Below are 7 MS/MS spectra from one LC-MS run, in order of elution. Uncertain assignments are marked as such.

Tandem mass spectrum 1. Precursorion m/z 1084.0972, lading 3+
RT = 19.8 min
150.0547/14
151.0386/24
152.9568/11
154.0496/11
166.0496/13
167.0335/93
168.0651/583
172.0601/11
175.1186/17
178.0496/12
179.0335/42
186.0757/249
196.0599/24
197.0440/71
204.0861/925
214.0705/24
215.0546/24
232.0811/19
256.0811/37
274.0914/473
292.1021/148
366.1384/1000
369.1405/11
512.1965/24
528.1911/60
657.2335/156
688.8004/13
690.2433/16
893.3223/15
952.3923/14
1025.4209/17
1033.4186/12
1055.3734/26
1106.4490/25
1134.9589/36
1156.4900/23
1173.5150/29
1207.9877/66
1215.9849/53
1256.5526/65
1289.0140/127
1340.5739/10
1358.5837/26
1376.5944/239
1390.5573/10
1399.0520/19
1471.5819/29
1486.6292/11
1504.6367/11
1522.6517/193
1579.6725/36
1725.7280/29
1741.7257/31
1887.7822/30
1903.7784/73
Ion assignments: no assignments
Interpretation: no peptide assigned

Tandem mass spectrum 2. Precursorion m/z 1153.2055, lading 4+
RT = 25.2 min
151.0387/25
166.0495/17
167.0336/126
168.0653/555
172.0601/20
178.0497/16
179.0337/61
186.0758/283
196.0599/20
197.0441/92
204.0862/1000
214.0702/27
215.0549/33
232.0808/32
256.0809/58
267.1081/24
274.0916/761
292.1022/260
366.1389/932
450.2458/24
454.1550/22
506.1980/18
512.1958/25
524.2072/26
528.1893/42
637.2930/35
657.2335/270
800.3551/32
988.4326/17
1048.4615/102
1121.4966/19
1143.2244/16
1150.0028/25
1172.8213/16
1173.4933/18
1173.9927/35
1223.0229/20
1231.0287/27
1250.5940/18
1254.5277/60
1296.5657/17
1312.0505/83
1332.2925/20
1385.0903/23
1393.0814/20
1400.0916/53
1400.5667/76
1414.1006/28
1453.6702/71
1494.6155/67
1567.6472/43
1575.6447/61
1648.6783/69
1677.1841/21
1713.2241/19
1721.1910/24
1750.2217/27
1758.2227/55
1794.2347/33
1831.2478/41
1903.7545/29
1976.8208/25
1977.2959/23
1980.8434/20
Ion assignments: y3 +FQR = 450.2458, b2 +EH = 267.1081, b5 +EGA = 524.2072, b6 +I = 637.2930, b7 +Y = 800.3551, b5-H2O = 506.1980, HexNAc-2H2O = 168.0653, HexNAc-H2O = 186.0758, HexNAc = 204.0862, NeuAc-H2O = 274.0916, NeuAc = 292.1022, HexHexNAc = 366.1389, HexHexNAcFuc = 512.1958, Hex2HexNAc = 528.1893, HexHexNAcNeuAc = 657.2335, Y1^2 = 1048.4615, Y1+Fuc^2 = 1121.4966, Y2^2 = 1150.0028, Y2+Fuc^2 = 1223.0229, Y3^2 = 1231.0287, Y4^2 = 1312.0505, Y5^2 = 1393.0814
Interpretation: EHEGAIYPDN(+2715.96)TTDFQR selected as M+1
ID confidence: probable
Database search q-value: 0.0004

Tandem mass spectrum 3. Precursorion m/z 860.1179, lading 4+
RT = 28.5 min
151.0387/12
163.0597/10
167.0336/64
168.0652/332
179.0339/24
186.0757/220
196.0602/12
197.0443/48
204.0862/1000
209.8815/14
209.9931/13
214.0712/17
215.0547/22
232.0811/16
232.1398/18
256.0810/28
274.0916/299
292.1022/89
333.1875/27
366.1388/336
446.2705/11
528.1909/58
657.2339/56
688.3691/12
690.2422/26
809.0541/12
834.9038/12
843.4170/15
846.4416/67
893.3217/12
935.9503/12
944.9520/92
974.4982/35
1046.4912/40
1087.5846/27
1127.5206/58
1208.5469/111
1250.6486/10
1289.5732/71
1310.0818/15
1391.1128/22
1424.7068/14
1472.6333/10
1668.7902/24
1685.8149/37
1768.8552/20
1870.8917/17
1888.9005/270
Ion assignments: y2 +GR = 232.1398, y3 +T = 333.1875, y4 +I = 446.2705, y6 +NQ = 688.3691, y8 +GT = 846.4416, y9 +Q = 974.4982, y10 +L = 1087.5846, y11 +Y = 1250.6486, y13 +SS = 1424.7068, HexNAc-2H2O = 168.0652, HexNAc-H2O = 186.0757, HexNAc = 204.0862, NeuAc-H2O = 274.0916, NeuAc = 292.1022, HexHexNAc = 366.1388, Hex2HexNAc = 528.1909, HexHexNAcNeuAc = 657.2339, Y0^2 = 843.4170, Y1^2 = 944.9520, Y2^2 = 1046.4912, Y3^2 = 1127.5206, Y4^2 = 1208.5469, Y5^2 = 1289.5732, Y0 = 1685.8149, Y1 = 1888.9005
Interpretation: FN(+1751.62)SSYLQGTNQITGR
ID confidence: probable
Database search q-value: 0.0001

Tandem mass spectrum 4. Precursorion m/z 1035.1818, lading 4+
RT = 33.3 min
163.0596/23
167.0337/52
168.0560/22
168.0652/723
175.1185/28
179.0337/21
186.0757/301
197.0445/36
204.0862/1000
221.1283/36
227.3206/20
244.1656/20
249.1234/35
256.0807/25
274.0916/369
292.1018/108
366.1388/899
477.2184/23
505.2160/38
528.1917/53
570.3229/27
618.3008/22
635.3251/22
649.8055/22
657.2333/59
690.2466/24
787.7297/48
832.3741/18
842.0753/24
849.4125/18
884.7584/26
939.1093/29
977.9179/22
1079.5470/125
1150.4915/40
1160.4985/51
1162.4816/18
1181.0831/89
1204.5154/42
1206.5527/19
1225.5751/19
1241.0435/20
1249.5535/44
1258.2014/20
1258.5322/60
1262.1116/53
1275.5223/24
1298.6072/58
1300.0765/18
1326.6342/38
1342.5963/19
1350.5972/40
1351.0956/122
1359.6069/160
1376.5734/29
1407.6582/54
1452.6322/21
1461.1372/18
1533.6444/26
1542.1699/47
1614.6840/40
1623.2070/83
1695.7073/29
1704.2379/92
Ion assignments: y1 +R = 175.1185, y9 = 1160.4985, y10 +D = 1275.5223, y11 +T = 1376.5734, b5 = 635.3251, b4-NH3 = 505.2160, b5-NH3 = 618.3008, HexNAc-2H2O = 168.0652, HexNAc-H2O = 186.0757, HexNAc = 204.0862, HexHexNAc = 366.1388, Hex2HexNAc = 528.1917, Y1^2 = 1359.6069, Y2^2 = 1461.1372, Y3^2 = 1542.1699, Y4^2 = 1623.2070
Interpretation: QQQHLFGSNVTDC(+57.02)SGNFC(+57.02)LFR, glycosylated (about 1623 Da of glycan, composition uncertain)
ID confidence: probable

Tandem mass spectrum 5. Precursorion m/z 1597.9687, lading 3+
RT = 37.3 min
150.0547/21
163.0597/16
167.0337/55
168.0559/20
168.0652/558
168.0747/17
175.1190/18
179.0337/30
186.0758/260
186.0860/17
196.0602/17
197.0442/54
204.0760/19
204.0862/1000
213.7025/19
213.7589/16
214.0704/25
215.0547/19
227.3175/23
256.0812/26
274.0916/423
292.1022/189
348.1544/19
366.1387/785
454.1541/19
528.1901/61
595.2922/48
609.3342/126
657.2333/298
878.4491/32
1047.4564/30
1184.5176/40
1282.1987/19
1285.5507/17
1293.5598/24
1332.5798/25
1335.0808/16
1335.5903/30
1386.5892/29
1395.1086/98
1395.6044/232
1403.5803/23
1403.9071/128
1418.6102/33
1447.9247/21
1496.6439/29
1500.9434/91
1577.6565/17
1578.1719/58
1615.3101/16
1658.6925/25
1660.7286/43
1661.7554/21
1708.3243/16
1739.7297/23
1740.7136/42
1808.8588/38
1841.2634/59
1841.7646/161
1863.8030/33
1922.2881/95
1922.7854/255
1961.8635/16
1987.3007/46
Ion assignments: y1 +R = 175.1190, y5 = 609.3342, y8 +C(+57.02)YD = 1047.4564, y9 +H = 1184.5176, y11 +SF = 1418.6102, y13 +EI = 1660.7286, y16 +VSD = 1961.8635, b3 +SPY = 348.1544, HexNAc-2H2O = 168.0652, HexNAc-H2O = 186.0758, HexNAc = 204.0862, NeuAc-H2O = 274.0916, NeuAc = 292.1022, HexHexNAc = 366.1387, Hex2HexNAc = 528.1901, HexHexNAcNeuAc = 657.2333, Y0^2 = 1293.5598, Y1^2 = 1395.1086, Y2^2 = 1496.6439, Y3^2 = 1577.6565, Y4^2 = 1658.6925, Y5^2 = 1739.7297, Y1^2+i = 1395.6044
Interpretation: SPYYN(+2204.77)VSDEISFHC(+57.02)YDGYTLR selected as M+1
ID confidence: probable
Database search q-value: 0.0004

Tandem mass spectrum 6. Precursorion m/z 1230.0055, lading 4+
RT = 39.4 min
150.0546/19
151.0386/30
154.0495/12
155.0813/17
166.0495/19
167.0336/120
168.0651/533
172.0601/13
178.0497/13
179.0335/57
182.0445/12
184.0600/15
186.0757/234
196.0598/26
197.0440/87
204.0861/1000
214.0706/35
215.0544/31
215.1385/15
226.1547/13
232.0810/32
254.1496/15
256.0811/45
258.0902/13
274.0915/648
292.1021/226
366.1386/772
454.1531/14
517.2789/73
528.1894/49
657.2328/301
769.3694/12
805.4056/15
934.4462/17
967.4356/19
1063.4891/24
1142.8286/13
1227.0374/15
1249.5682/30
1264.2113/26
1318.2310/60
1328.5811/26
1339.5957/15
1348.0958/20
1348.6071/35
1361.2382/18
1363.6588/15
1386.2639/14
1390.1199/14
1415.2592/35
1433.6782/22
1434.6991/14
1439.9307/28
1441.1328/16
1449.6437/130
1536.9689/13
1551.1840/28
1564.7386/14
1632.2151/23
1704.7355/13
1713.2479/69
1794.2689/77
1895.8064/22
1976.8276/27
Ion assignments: y4 = 517.2789, y6 +C(+57.02)K = 805.4056, y7 +E = 934.4462, y8 +E = 1063.4891, y9 +W = 1249.5682, y11 +AL = 1433.6782, y12 +M = 1564.7386, y20^2 = 1227.0374, a2 = 215.1385, HexNAc-2H2O = 168.0651, HexNAc-H2O = 186.0757, HexNAc = 204.0861, NeuAc-H2O = 274.0915, NeuAc = 292.1021, HexHexNAc = 366.1386, Hex2HexNAc = 528.1894, HexHexNAcNeuAc = 657.2328, Y0^2 = 1348.0958, Y1^2 = 1449.6437, Y2^2 = 1551.1840, Y3^2 = 1632.2151, Y4^2 = 1713.2479, Y5^2 = 1794.2689, internal-PG = 155.0813, internal-KP = 226.1547, internal-PGV = 254.1496, internal-PC(+57.02) = 258.0902, Y0^2+i = 1348.6071
Interpretation: ELPGVC(+57.02)NETMMALWEEC(+57.02)KPC(+57.02)LK plus an N-glycan near 2222 Da; its composition is open
ID confidence: probable

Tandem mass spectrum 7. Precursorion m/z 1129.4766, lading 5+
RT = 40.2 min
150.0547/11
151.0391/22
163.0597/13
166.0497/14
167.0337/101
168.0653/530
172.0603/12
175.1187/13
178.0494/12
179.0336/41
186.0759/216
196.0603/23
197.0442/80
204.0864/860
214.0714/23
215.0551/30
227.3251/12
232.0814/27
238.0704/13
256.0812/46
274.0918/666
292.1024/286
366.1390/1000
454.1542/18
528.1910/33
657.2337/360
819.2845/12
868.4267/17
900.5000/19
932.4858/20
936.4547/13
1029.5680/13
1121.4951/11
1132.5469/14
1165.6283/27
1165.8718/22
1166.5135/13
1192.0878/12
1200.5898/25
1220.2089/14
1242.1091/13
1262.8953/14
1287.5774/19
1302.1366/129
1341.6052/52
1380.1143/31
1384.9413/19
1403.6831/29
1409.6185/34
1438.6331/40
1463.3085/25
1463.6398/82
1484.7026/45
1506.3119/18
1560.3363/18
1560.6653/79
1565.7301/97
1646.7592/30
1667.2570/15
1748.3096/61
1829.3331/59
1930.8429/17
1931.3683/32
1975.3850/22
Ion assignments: no assignments
Interpretation: unidentified

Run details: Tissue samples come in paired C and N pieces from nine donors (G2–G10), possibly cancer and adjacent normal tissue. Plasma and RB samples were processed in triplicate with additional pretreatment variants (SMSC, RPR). Sample details: material: plasma. The digest was prepared with trypsin. Fragmentation method: HCD.